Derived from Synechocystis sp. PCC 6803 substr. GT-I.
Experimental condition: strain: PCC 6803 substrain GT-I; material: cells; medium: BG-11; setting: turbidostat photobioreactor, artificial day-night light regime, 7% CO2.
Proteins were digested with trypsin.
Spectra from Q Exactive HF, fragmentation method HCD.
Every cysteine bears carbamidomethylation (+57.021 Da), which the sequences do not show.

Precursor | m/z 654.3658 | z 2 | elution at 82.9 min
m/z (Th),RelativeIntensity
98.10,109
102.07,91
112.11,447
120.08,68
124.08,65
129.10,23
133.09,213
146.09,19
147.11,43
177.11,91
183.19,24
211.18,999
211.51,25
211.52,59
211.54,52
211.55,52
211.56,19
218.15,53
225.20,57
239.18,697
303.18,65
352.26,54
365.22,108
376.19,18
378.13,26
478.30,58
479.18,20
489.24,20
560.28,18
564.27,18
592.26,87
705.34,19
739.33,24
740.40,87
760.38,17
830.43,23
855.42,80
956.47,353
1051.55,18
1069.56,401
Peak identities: 147.11 is y1; 218.15 is y2; 365.22 is y3; 478.30 is y4; 740.40 is y6; 855.42 is y7; 956.47 is y8; 1069.56 is y9; 239.18 is b2; 352.26 is b3; 830.43 is b7; 129.10 is y1-H2O; 1051.55 is y9-H2O; 98.10 is a1; 211.18 is a2; 376.19 is int(FDL); 378.13 is int(DFD); 479.18 is int(TDFD); 120.08 is imm(F)
Peptide call: [+26.0157]-VLITDFDLFAK, 75%
Neutral mass: 1306.717 Da